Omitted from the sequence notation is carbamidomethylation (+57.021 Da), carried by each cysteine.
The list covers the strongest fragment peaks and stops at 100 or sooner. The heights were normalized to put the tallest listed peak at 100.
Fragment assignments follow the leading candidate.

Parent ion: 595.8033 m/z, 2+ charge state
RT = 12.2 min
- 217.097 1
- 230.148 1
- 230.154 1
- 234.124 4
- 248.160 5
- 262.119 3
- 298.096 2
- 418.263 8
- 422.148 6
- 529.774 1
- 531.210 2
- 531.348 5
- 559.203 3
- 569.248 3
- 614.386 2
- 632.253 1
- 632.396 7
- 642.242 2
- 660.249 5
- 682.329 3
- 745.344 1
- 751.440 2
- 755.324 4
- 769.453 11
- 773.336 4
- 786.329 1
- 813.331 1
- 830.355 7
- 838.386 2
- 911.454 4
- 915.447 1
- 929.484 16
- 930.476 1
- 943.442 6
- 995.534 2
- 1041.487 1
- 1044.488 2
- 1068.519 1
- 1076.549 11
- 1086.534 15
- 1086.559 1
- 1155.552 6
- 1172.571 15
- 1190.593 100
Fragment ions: 248.160 -> y2 +TK, 418.263 -> y4 +GI, 531.348 -> y5 +I, 632.396 -> y6 +T, 769.453 -> y7 +H, 929.484 -> y8 +C, 1076.549 -> y9 +F, 262.119 -> b2 +NF, 422.148 -> b3 +C, 559.203 -> b4 +H, 660.249 -> b5 +T, 773.336 -> b6 +I, 830.355 -> b7 +G, 943.442 -> b8 +I, 1044.488 -> b9 +T, 230.148 -> y2-H2O, 614.386 -> y6-H2O, 751.440 -> y7-H2O, 529.774 -> y9-H2O++, 642.242 -> b5-H2O, 755.324 -> b6-H2O, 813.331 -> b7-NH3, 234.124 -> a2, 531.210 -> a4, 745.344 -> a6, 915.447 -> a8, 1190.593 -> p, 298.096 -> internal CH
First choice: NFCHTIGITK
Conf.: secure
Other candidates: -
Mods: only the fixed ones
Chemical formula: C52H83N15O15S
Calculated monoisotopic mass: 1189.5914 Da
Error: +0.6 ppm
Share of listed intensity explained: 79%
Backbone bonds with an ion: 9 of 9
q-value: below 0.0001
Organism: Akkermansia muciniphila
Observed mass: 1189.592 Da

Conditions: The sample comes from Akkermansia muciniphila ATCC BAA-835. The sample: strain: ATCC BAA-835; treatment: monoculture; medium: BHI base medium; material: cell pellet; time: 24 h. The digest was prepared with trypsin. MS used: timsTOF Pro.